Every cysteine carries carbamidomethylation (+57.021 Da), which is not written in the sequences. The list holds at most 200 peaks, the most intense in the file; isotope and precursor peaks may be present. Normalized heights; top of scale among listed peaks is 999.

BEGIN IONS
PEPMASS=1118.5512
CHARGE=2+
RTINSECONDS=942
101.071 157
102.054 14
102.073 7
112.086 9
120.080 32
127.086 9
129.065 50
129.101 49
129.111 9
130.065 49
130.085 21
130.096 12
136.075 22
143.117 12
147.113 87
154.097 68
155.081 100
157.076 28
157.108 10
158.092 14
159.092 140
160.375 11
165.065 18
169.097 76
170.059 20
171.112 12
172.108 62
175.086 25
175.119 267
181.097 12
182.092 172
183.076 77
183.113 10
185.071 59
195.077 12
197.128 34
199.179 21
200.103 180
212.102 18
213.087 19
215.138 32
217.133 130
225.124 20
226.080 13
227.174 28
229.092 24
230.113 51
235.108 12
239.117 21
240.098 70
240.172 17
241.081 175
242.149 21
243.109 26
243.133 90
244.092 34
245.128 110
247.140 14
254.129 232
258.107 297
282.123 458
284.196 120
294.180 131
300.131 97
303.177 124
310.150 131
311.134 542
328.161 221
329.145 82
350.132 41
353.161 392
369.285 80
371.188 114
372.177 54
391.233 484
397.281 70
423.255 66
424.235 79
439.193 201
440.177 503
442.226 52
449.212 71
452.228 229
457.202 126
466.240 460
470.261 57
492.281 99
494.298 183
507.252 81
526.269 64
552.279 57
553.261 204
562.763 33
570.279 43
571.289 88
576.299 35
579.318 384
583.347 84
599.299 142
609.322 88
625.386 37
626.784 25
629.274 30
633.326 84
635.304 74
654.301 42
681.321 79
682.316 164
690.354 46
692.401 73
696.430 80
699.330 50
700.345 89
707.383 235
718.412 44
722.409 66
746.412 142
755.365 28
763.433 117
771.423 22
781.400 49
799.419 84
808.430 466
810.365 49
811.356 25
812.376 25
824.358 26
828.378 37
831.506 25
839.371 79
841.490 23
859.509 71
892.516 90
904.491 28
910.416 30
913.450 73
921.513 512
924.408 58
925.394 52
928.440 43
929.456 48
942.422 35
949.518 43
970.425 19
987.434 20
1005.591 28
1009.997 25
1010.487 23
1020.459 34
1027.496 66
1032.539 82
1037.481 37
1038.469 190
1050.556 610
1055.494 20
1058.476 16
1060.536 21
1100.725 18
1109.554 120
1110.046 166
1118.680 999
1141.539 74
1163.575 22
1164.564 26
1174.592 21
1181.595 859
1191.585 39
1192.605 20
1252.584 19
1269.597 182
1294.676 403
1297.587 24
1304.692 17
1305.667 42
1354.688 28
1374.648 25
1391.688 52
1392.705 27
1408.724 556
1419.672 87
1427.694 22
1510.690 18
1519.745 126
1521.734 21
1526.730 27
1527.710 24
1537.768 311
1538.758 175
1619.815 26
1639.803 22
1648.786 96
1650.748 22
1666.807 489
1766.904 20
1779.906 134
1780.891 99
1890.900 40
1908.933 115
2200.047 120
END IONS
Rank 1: QAQELEENLMELTQIYQR
Posterior probability: 99%
PTMs: none
Elemental formula: C95H154N26O34S
Bond coverage: 16 of 17
Residues the ladder does not order: Q1-A2
Ions assigned:
101.071: a1
102.054: Imm-E
102.073: a1 isotope
112.086: Imm-R-NH3
136.075: Imm-Y
157.108: y1-H2O
158.092: y1-NH3
172.108: a2
175.119: y1
182.092: b2-H2O
183.076: b2-NH3
197.128: internal-LT-H2O
200.103: b2
212.102: internal-TQ-H2O
215.138: internal-LT
225.124: internal-EL-H2O
226.080: internal-EN-H2O
230.113: internal-TQ
240.098: internal-QE-H2O
242.149: internal-QI
243.133: internal-EL
244.092: internal-EN
258.107: internal-QE
303.177: y2
310.150: b3-H2O
311.134: b3-NH3
328.161: b3
329.145: internal-AQE
372.177: internal-ELE
439.193: b4-H2O
440.177: b4-NH3
442.226: internal-AQEL
449.212: y3-NH3
457.202: b4
466.240: y3
552.279: b5-H2O
553.261: b5-NH3
579.318: y4
681.321: b6-H2O
690.354: y5-NH3
699.330: b6
707.383: y5
808.430: y6
810.365: b7-H2O
828.378: b7
904.491: y7-NH3
921.513: y7
924.408: b8-H2O
925.394: b8-NH3
942.422: b8
1009.997: y16-H2O++
1032.539: y8-H2O
1037.481: b9-H2O
1038.469: b9-NH3
1050.556: y8
1055.494: b9
1163.575: y9-H2O
1164.564: y9-NH3
1181.595: y9
1294.676: y10
1391.688: y11-NH3
1408.724: y11
1519.745: y12-H2O
1537.768: y12
1648.786: y13-H2O
1666.807: y13
1779.906: y14
1908.933: y15

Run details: Experimental condition: material: cells. Proteins were digested with trypsin. Data acquired on Orbitrap Fusion Lumos.